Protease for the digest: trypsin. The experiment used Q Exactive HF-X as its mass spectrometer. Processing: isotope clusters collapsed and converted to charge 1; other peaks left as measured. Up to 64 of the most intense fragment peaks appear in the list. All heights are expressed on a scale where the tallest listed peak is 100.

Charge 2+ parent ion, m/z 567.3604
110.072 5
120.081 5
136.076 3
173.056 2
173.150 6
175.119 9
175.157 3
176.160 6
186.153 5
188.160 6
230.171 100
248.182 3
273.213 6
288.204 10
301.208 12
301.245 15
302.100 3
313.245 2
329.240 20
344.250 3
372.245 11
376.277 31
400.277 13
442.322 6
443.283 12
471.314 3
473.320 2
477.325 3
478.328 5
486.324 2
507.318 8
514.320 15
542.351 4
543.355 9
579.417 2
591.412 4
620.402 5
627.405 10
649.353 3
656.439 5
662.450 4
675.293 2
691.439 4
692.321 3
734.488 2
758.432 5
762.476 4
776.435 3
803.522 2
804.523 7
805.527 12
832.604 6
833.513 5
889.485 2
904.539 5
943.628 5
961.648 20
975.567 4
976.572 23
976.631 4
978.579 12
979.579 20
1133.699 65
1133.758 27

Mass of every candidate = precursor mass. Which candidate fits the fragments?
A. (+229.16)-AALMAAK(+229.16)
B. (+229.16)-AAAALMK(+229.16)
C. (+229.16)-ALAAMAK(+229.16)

B, sequence (+229.16)-AAAALMK(+229.16).

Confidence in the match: secure
Assigned peaks: 230.171 [tag ion] | 273.213 [a1] | 301.208 [b1] | 344.250 [a2] | 372.245 [b2] | 376.277 [y1] | 443.283 [b3] | 486.324 [a4] | 507.318 [y2] | 514.320 [b4] | 620.402 [y3] | 627.405 [b5] | 691.439 [y4] | 762.476 [y5] | 833.513 [y6]